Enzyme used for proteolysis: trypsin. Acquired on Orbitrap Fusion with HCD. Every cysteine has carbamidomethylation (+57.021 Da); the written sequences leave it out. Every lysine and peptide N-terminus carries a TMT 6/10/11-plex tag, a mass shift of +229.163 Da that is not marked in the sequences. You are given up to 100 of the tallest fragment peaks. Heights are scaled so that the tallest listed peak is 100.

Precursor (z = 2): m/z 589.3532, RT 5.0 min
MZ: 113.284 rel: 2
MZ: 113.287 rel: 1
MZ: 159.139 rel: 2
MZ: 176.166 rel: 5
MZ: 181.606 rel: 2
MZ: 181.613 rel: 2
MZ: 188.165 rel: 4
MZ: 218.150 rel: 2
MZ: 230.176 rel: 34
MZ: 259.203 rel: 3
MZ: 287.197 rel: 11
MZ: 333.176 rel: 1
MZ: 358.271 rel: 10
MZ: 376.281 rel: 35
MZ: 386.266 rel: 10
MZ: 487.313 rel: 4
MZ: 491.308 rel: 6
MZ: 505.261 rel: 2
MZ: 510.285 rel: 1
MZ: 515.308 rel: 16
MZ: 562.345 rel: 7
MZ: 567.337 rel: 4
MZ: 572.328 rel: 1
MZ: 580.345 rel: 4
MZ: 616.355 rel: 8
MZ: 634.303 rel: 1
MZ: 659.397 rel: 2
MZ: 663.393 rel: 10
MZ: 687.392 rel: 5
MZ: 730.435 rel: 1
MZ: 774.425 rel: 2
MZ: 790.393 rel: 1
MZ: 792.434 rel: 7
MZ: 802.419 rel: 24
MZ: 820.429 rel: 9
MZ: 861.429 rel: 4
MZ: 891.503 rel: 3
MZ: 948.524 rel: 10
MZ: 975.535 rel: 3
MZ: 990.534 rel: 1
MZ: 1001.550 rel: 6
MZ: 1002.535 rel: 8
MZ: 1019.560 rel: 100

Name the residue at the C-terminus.
Lysine [K].

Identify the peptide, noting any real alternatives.
GVETADK (prob. 99%)

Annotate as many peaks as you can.
259.203	a1
287.197	b1
358.271	a2
376.281	y1
386.266	b2
487.313	a3
491.308	y2
515.308	b3
562.345	y3
580.345	p-H2O^2
616.355	b4
659.397	a5
663.393	y4
687.392	b5
774.425	y5-H2O
792.434	y5
802.419	b6
891.503	y6

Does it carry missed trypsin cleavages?
No missed cleavages.

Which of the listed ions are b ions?
b1, b2, b3, b4, b5 and b6.

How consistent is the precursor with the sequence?
Calculated m/z 589.3451 implies an error of +13.8 ppm.